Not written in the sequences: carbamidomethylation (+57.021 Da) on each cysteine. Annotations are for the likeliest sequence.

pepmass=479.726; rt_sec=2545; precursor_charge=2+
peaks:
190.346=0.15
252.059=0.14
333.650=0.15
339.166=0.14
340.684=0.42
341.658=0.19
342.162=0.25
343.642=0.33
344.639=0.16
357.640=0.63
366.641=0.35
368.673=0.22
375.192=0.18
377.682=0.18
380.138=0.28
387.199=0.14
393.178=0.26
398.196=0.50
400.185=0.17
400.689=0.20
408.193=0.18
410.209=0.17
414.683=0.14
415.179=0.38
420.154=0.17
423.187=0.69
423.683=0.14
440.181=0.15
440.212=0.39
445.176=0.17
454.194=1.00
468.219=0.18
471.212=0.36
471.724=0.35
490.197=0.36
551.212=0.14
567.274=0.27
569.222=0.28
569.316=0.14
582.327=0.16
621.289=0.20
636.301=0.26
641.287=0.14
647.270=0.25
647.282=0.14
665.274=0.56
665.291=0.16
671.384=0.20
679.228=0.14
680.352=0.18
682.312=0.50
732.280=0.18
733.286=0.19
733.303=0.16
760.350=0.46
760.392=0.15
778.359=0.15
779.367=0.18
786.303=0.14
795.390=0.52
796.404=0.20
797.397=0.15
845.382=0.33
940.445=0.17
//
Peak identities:
| m/z | ion |
|---|---|
| 339.166 | b(3) +[-17.0265]-QVQ |
| 454.194 | b(4) +D |
| 665.291 | b(6)-H2O |
| 471.212 | parent-NH3++ |
Best hit: [-17.0265]-QVQDQTEK (confidence 0.75); or another sequence or form (confidence 0.25)
Precursor neutral mass: 957.437 Da

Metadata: Sampled organism(s): Mus musculus. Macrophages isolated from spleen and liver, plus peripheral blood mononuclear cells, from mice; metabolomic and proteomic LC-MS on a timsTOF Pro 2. Experimental condition: material: spleen macrophages; health: beta-thalassemia; genotype: Hbbth3/+ (heterozygous beta1/beta2 globin deletion). Protease: trypsin. Instrument of acquisition: timsTOF Pro 2.